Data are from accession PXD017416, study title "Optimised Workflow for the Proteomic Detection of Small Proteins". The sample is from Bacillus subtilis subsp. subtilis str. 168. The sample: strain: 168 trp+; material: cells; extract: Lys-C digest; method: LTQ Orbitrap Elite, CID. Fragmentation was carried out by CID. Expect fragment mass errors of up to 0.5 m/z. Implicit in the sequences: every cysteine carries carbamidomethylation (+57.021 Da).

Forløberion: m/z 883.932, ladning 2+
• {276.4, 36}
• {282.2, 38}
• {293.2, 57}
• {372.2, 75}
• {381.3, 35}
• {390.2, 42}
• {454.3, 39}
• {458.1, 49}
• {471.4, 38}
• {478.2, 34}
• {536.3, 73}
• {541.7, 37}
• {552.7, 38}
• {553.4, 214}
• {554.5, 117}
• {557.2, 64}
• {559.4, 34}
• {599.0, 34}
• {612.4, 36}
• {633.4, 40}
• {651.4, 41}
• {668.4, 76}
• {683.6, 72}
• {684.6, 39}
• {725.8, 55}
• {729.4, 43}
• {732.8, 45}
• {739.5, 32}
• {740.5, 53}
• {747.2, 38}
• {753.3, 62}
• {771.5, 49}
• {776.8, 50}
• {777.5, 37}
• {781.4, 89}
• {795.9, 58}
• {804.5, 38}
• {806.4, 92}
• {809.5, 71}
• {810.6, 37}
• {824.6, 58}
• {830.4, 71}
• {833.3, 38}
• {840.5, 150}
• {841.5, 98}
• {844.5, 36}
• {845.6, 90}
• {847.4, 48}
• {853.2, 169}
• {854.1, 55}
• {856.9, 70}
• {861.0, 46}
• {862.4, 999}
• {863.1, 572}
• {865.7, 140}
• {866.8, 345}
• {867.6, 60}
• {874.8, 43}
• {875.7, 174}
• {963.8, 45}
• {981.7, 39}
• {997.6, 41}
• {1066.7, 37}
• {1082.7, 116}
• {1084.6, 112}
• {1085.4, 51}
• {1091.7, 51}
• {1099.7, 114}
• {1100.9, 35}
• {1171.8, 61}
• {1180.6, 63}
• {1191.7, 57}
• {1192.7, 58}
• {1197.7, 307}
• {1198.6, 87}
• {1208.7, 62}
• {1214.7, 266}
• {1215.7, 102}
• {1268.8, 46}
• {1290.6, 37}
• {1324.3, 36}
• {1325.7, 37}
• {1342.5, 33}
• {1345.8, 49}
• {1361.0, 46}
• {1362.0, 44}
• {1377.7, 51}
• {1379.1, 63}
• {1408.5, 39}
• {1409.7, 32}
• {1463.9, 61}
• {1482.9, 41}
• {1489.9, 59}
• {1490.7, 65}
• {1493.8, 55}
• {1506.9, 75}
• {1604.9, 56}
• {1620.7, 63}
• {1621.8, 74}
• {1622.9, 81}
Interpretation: [+43.0058]-LREAGISSEIDYENK (80%) or another sequence or form (20%)
Measured neutral mass: 1765.849 Da
What each peak is: 668.4 -> y5 | 781.4 -> y6 | 997.6 -> y8 | 1084.6 -> y9 | 1197.7 -> y10 | 1325.7 -> y12 | 683.6 -> b6 | 1099.7 -> b10 | 1214.7 -> b11 | 1377.7 -> b12 | 1506.9 -> b13 | 536.3 -> y4-NH3 | 651.4 -> y5-NH3 | 1066.7 -> y9-H2O | 1180.6 -> y10-NH3 | 840.5 -> b8-NH3 | 1082.7 -> b10-NH3 | 1489.9 -> b13-NH3 | 553.4 -> y4 or b5-NH3 | 684.6 -> b6 iso1 | 841.5 -> b8-NH3 iso1 | 1085.4 -> y9 iso1 | 1100.9 -> b10 iso1 | 1198.6 -> y10 iso1 | 1215.7 -> b11 iso1 | 1490.7 -> b13-NH3 iso1